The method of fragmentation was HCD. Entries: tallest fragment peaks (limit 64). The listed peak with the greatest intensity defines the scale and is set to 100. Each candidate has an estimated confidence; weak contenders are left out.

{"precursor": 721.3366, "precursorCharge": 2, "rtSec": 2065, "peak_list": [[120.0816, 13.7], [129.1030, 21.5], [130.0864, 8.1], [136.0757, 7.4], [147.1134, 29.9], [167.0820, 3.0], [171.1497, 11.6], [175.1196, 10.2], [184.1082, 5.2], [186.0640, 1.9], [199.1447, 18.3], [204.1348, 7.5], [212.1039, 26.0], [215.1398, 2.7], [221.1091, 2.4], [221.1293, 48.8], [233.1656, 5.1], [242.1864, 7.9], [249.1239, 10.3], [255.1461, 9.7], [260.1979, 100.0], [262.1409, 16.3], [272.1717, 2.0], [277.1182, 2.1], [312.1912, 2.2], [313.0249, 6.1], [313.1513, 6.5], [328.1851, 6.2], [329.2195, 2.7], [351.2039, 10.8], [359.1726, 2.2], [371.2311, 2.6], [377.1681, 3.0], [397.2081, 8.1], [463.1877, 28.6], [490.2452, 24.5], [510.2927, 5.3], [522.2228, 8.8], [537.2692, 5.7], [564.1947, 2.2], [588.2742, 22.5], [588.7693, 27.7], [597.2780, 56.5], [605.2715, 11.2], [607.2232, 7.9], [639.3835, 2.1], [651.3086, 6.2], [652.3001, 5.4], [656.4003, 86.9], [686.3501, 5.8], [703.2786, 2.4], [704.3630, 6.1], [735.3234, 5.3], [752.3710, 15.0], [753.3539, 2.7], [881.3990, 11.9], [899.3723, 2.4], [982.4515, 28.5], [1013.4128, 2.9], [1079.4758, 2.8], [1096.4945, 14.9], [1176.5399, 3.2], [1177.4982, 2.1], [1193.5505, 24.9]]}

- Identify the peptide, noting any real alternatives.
  TFPNTETNGEFGK (prob. 0.99)

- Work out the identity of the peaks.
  {"120.0816": "immonium F", "129.1030": "y1-H2O+", "130.0864": "y1-NH3+", "147.1134": "y1+", "184.1082": "int PN-CO", "204.1348": "y2+", "212.1039": "int PN", "221.1293": "a2+", "249.1239": "b2+", "277.1182": "int EF", "313.1513": "int PNT", "351.2039": "y3+", "359.1726": "int FPN", "537.2692": "y5+", "588.2742": "y11-H2O++", "588.7693": "y11-NH3++", "597.2780": "y11++", "651.3086": "y6+", "881.3990": "y8+", "982.4515": "y9+", "1079.4758": "y10-NH3+", "1096.4945": "y10+", "1193.5505": "y11+"}